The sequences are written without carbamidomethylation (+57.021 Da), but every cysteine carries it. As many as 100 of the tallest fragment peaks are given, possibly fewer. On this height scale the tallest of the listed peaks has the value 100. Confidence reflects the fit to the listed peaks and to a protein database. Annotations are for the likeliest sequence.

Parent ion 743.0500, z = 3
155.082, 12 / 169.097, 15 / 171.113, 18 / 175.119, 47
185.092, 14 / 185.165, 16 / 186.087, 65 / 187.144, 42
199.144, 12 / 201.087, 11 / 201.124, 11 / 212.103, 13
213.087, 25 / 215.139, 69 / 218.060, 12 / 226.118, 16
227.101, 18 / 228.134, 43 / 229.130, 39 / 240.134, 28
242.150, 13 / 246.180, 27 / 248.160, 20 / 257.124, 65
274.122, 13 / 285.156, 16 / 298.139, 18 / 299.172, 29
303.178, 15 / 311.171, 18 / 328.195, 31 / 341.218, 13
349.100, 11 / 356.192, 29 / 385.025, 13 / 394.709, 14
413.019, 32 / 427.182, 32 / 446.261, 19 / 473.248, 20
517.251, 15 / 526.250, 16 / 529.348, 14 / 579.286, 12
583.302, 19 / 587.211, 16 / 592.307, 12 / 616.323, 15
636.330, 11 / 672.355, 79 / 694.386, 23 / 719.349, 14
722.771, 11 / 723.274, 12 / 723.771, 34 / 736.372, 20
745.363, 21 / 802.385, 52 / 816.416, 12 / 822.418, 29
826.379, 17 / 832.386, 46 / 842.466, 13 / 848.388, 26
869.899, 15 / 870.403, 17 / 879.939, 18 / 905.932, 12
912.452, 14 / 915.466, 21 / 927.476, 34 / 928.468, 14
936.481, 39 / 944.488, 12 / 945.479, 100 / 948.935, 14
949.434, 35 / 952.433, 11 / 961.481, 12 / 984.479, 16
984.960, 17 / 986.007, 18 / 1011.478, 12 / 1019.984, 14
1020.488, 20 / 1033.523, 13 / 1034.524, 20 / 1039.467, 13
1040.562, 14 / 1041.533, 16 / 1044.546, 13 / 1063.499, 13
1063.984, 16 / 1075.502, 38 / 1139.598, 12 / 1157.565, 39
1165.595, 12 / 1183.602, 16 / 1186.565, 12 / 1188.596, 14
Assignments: 246.180 = y2 +VK, 446.261 = y4 +AE, 672.355 = y6 +PE, 832.386 = y7 +C, 945.479 = y8 +I, 1044.546 = y9 +V, 822.418 = y15++, 879.939 = y16++ +D, 936.481 = y17++ +L, 986.007 = y18++ +V, 186.087 = b3 +AGG, 257.124 = b4 +A, 356.192 = b5 +V, 912.452 = b10, 1183.602 = b13 +IGT, 592.307 = b13++, 1041.533 = y20-NH3++, 1165.595 = b13-H2O, 583.302 = b13-H2O++, 229.130 = a4, 328.195 = a5, 228.134 = int GAV, 285.156 = int GGAV, 298.139 = int PEA, 341.218 = int GAVL, 427.182 = int PEAE, 526.250 = int PEAEV
Likeliest peptide: AGGAVLDGRDIGTVICPEAEVK
Confidence in the match: 99%
Next best: -
PTMs: only the fixed ones | Formula: C94H159N27O33S | Monoisotopic mass: 2226.1314 Da | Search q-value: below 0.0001 | Species: Ruegeria pomeroyi | Order not shown by the fragments: A1-G3, G8-D10, I11-T13, P17-E18, A19-E20, V21-K22

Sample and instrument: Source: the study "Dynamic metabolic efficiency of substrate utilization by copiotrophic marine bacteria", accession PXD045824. Species in the dataset: Alteromonas macleodii and Ruegeria pomeroyi DSS-3. Experimental condition: strain: DSS-3; material: cells; medium: acetate. The digest was prepared with trypsin. The measurements were made on Orbitrap Fusion.